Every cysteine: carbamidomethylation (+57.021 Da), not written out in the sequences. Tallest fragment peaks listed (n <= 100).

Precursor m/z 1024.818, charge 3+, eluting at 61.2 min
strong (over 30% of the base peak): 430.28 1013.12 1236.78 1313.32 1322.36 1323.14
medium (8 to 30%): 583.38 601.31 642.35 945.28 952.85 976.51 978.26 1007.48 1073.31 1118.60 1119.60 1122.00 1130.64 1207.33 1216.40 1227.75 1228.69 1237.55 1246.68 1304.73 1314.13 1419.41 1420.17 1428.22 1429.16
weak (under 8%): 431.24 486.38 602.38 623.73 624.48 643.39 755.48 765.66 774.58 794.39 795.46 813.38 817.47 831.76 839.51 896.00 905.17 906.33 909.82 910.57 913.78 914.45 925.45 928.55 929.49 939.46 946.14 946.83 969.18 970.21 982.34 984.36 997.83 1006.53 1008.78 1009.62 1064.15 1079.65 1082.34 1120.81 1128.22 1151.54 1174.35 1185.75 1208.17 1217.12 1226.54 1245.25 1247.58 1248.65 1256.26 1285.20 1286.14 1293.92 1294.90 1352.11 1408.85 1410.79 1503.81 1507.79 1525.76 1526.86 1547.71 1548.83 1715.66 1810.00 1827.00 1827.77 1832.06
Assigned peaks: 430.28 -> y4, 642.35 -> y6 +PD, 755.48 -> y7 +I, 1118.60 -> y10 +PEH, 1246.68 -> y11 +K, 1547.71 -> y13 +WD, 774.58 -> y13^2+, 945.28 -> y16^2+ +PED, 1073.31 -> y18^2+ +KK, 1130.64 -> y19^2+ +D, 1236.78 -> y21^2+ +PD, 486.38 -> b4, 601.31 -> b5 +D, 813.38 -> b7 +PD, 928.55 -> b8 +D, 1410.79 -> b12, 1525.76 -> b13 +D, 978.26 -> b16^2+ +WDK, 1216.40 -> b20^2+, 1322.36 -> b22^2+ +PD, 1428.22 -> b24^2+ +PD, 952.85 -> b24^3+, 1227.75 -> y21-18^2+, 583.38 -> b5-18, 795.46 -> b7-18, 1207.33 -> b20-18^2+, 1313.32 -> b22-18^2+, 1419.41 -> b24-18^2+, 431.24 -> y4 iso1, 602.38 -> b5 iso1, 643.39 -> y6 iso1, 1119.60 -> y10 iso1, 1247.58 -> y11 iso1, 1526.86 -> b13 iso1, 1548.83 -> y13 iso1
Ranked matches:
* EKIDDPDDKKPEDWDKPEHIPDPDAK (0.99)
PTMs: none; Monoisotopic mass: 3071.4360 Da; Explained intensity: 57%; Bond coverage: 13 of 25; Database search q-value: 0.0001; Stretches of unproven order: E1-D4, P6-D7, P11-E12, W14-D15, P17-H19, P21-D22, P23-D24, A25-K26

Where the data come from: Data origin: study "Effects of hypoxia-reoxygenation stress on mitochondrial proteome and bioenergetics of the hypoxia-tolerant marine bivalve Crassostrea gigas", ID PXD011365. The biological source of the sample is Magallana gigas. Recorded for this sample: material: gill mitochondria; extract: phosphoprotein-enriched mitochondrial proteins. The protease used was trypsin. Note that fragmentation was by CID. The fragment scans are low resolution (about ±0.5 m/z).